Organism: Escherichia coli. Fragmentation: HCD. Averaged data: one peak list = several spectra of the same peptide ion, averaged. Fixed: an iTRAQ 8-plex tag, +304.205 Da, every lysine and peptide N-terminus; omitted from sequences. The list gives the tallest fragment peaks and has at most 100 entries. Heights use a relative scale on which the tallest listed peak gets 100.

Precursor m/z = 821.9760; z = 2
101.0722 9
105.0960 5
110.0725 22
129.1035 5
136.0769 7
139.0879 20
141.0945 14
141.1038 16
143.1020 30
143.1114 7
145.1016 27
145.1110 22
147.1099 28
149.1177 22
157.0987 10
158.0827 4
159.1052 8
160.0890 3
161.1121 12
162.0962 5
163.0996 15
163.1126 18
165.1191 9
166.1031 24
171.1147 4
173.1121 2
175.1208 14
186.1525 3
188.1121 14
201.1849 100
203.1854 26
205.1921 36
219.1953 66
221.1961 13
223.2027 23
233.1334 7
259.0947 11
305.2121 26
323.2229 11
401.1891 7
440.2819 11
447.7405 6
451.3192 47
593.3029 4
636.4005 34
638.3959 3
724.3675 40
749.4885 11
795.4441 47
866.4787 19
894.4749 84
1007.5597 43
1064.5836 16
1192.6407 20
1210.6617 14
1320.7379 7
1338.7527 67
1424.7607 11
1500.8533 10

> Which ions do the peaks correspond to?
y(1) +K: 451.32
y(3) +GQ: 636.40
y(4) +I: 749.49
b(3) +C(pyrocam)IY: 724.37
b(5) +VA: 894.47
b(6) +I: 1007.56
b(7) +G: 1064.58
b(8) +Q: 1192.64
a(5): 866.48
imm Q: 101.07
imm Y: 136.08
tag ion: 305.21

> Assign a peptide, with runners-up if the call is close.
C(pyrocam)IYVAIGQK
Estimated probability: 99%

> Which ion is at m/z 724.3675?
Ion b(3) is the peak at m/z 724.3675: the first 3 residues (CIY), charge 1+.